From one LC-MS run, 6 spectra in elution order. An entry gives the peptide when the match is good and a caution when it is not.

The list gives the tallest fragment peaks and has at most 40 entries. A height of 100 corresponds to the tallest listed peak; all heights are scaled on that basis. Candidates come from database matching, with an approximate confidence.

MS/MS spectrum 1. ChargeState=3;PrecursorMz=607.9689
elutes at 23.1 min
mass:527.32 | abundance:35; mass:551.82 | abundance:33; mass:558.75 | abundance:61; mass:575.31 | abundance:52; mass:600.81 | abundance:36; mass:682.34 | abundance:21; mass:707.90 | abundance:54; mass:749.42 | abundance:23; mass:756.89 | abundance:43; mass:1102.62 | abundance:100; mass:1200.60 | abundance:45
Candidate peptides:
#1 KT(ph)PSKPPAQLS(ph)PSVPK (possible)
Neutral mass: 1820.885 Da
What each peak is: 527.32 y5; 1200.60 y11; 600.81 y11^2+; 756.89 y14^2+; 1102.62 y11-H3PO4; 551.82 y11-H3PO4^2+; 707.90 y14-H3PO4^2+; 575.31 prec-H3PO4^3+

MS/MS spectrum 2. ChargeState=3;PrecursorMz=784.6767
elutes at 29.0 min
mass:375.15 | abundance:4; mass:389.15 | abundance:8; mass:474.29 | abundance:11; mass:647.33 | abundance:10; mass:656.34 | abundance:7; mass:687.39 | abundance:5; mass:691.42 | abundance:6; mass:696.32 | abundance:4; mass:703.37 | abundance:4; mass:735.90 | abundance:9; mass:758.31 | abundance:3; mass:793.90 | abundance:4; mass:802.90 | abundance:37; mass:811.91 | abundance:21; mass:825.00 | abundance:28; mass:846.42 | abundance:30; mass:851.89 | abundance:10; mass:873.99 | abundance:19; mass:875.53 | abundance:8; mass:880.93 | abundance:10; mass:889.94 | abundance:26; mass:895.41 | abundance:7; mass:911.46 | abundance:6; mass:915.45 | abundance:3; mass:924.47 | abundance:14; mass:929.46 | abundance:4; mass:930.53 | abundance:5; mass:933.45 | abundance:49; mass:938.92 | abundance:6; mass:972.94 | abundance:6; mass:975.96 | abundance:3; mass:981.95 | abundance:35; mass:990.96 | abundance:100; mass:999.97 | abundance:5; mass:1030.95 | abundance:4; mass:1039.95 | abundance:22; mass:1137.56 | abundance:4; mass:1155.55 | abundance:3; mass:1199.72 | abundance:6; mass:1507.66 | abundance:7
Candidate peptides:
#1 SWDSSSPVDRPEPEAAS(ph)PTTR (likely)
#2 SWDSSS(ph)PVDRPEPEAASPTTR (unlikely)
#3 SWDSSSPVDRPEPEAASPT(ph)TR (unlikely)
Neutral mass: 2351.008 Da
What each peak is, assuming the first: 696.32 y12^2+; 851.89 y15^2+; 895.41 y16^2+; 938.92 y17^2+; 1039.95 y19^2+; 389.15 b3; 911.46 y9-H3PO4; 1137.56 y11-H3PO4; 647.33 y12-H3PO4^2+; 802.90 y15-H3PO4^2+; 846.42 y16-H3PO4^2+; 889.94 y17-H3PO4^2+; 933.45 y18-H3PO4^2+; 990.96 y19-H3PO4^2+; 1030.95 y19-H2O^2+

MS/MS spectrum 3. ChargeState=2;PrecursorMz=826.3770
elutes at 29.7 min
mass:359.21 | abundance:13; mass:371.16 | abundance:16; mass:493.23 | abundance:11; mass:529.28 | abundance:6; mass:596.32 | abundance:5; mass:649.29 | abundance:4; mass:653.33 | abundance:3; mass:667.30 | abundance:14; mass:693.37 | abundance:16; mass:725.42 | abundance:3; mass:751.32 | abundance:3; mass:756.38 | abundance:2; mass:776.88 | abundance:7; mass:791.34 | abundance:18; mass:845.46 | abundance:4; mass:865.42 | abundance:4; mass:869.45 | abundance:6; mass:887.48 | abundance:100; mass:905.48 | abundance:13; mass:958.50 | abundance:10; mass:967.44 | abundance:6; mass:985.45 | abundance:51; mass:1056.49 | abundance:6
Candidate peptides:
#1 (ac)-AEAGPQAPPPPGT(ph)PSR (probable)
#2 (ac)-AEAGPQAPPPPGTPS(ph)R (unlikely)
Error: -0.5 ppm; Intensity explained: 84%; Bond coverage: 5 of 15; Neutral mass: 1650.739 Da
What each peak is, assuming the first: 359.21 y3; 791.34 y7; 985.45 y9; 493.23 y9^2+; 1056.49 y10; 371.16 b4; 667.30 b7; 596.32 y6-H3PO4; 693.37 y7-H3PO4; 887.48 y9-H3PO4; 967.44 y9-H2O; 958.50 y10-H3PO4; 649.29 b7-H2O

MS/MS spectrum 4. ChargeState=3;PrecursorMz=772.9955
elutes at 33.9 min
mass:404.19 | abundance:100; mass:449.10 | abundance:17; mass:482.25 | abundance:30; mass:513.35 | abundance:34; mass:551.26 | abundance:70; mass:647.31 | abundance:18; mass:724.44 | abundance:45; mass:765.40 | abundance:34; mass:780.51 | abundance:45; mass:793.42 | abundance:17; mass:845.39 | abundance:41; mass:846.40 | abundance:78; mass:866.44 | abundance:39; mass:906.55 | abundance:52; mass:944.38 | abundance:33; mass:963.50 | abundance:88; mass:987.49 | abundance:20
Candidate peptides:
#1 SS(ph)PSHSTTSGETDPTTIFPC(cam)K (unlikely)
#2 S(ph)SPSHSTTSGETDPTTIFPC(cam)K (unlikely)
#3 SSPSHS(ph)TTSGETDPTTIFPC(cam)K (unlikely)
#4 SSPS(ph)HSTTSGETDPTTIFPC(cam)K (unlikely)
Neutral mass: 2315.965 Da
What each peak is, assuming the first: 404.19 y3; 551.26 y4; 765.40 y6; 866.44 y7; 963.50 y8; 482.25 y8^2+

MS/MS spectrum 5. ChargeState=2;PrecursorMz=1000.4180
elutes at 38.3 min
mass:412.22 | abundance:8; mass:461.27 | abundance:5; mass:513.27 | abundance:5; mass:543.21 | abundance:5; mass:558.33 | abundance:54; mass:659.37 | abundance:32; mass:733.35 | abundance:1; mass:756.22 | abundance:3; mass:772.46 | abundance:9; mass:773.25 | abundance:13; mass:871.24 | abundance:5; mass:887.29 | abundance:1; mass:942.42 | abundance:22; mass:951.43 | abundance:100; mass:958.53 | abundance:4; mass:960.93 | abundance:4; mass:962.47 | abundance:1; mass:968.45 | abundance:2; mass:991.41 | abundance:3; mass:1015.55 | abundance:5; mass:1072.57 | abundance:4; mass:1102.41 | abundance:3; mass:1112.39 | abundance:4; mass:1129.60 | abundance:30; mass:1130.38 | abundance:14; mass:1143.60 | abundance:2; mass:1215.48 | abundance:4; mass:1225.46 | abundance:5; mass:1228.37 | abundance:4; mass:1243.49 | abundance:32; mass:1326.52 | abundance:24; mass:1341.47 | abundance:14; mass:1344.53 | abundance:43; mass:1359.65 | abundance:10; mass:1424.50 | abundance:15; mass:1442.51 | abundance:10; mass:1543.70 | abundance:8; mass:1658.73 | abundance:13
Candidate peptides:
#1 KDDS(ph)DDDGGGWITPSNIK (confident)
Error: +0.3 ppm; Intensity explained: 85%; Bond coverage: 10 of 17; Neutral mass: 1998.821 Da
What each peak is: 461.27 y4; 558.33 y5; 659.37 y6; 772.46 y7; 958.53 y8; 1015.55 y9; 1072.57 y10; 1129.60 y11; 1359.65 y13; 756.22 b6; 871.24 b7; 1228.37 b11; 1341.47 b12; 1442.51 b13; 1543.70 y15-H3PO4; 1658.73 y16-H3PO4; 543.21 b5-H3PO4; 773.25 b7-H3PO4; 887.29 b9-H3PO4; 1130.38 b11-H3PO4; 1243.49 b12-H3PO4; 1344.53 b13-H3PO4; 1424.50 b13-H2O; 951.43 prec-H3PO4^2+; 991.41 prec-H2O^2+; 412.22 internal-PSNI

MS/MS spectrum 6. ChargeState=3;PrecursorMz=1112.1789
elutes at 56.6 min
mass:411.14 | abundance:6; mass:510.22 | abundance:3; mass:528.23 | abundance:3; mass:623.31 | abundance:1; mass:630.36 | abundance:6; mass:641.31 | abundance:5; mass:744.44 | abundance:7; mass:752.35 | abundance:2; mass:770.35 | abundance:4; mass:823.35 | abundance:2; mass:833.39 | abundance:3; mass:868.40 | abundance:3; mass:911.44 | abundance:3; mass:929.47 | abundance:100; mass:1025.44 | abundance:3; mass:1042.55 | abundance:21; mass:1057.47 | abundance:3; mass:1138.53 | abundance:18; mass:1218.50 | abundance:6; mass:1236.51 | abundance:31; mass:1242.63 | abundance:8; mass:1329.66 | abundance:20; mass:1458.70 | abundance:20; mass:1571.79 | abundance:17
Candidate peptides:
#1 S(ph)PGKAEAESDALPDDTVIESEALPSDIAAEAR (probable)
#2 SPGKAEAES(ph)DALPDDTVIESEALPSDIAAEAR (unlikely)
Error: +0.3 ppm; Intensity explained: 88%; Bond coverage: 8 of 31; Neutral mass: 3333.515 Da
What each peak is, assuming the first: 630.36 y6; 929.47 y9; 1042.55 y10; 1242.63 y12; 1329.66 y13; 1458.70 y14; 1571.79 y15; 1236.51 b12; 623.31 b7-H3PO4; 752.35 b8-H3PO4; 1025.44 b11-H3PO4; 1138.53 b12-H3PO4; 1218.50 b12-H2O; 833.39 b17-H3PO4^2+; 641.31 internal-PDDTVI

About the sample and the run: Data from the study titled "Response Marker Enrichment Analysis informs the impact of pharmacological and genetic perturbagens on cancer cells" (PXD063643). Sampled organism(s): Homo sapiens. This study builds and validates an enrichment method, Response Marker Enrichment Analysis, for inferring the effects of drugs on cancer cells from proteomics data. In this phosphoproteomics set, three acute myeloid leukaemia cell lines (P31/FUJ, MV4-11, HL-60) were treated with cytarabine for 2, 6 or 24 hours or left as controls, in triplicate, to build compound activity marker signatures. Conditions of this sample: strain: P31/FUJ; material: acute myeloid leukaemia cell line cells; health: acute myeloid leukaemia; extract: phosphopeptide enrichment (TiO2). Protein digestion was performed with trypsin. MS used: Q Exactive.